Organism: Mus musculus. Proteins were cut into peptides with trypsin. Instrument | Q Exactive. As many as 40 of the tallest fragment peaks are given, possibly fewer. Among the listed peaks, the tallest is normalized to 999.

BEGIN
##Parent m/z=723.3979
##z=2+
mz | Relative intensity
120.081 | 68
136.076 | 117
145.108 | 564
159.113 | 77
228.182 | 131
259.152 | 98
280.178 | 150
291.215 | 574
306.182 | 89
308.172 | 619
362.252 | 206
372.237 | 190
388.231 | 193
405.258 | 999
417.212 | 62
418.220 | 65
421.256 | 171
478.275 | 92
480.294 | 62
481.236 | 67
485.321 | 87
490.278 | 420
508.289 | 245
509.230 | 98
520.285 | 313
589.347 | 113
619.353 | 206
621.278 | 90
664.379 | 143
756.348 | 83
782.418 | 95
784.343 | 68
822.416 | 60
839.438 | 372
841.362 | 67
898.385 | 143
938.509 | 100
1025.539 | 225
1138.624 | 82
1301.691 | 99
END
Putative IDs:
1. [iTRAQ4plex]-YISVGYVDNK[iTRAQ4plex]	0.99
Formula: C61[13C]6H104N14[15N]2O19 | Mass error: +0.5 ppm | Bond coverage: 9 of 9 | Precursor neutral mass: 1444.781 Da | Order taken from the database: none
What each peak is:
405.258 y2
308.172 b1
291.215 y1
145.108 tag ion
490.278 b3-H2O
839.438 y6
520.285 y3
508.289 b3
1025.539 y8
619.353 y4
388.231 y2-NH3
421.256 b2
280.178 a1
664.379 b5
136.076 imm. Y
589.347 b4-H2O
938.509 y7
782.418 y5
1138.624 y9
480.294 a3
822.416 y6-NH3